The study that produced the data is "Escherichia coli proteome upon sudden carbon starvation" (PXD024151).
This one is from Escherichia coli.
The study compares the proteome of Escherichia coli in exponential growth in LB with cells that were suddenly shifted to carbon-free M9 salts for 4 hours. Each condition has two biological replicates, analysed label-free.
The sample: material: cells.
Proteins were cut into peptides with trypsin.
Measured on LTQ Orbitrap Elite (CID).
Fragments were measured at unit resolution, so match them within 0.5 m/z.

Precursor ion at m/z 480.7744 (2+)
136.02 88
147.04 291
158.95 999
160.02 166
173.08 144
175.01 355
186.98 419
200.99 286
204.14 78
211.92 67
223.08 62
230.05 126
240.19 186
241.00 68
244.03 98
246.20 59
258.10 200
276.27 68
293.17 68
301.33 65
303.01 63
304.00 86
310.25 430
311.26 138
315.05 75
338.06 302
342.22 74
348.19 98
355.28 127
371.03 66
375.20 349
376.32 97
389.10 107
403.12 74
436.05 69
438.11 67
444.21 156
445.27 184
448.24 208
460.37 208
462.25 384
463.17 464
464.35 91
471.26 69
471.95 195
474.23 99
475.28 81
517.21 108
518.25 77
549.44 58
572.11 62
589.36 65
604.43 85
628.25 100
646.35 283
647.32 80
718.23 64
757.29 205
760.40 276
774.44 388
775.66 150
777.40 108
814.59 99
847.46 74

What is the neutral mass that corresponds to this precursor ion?
A neutral mass of 959.534 Da follows from (m/z − 1.00728) × 2.

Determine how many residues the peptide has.
Number of residues: 8.

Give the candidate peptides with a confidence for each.
SVQEKLEK
Conf.: 0.99

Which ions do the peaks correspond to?
a2 at 158.95, b2 at 186.98, y6 at 774.44, y1 at 147.04, y5 at 646.35, y2-H2O at 258.10, p-H2O++ at 471.95, b4 at 444.21, y4 at 517.21, y3 at 389.10, y5 isotope at 647.32, b3 at 315.05, y2 at 276.27

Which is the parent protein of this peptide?
tRNA pseudouridine synthase A (truA, P65845), residues 34 to 41.

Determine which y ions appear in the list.
y1, y2, y3, y4, y5 and y6.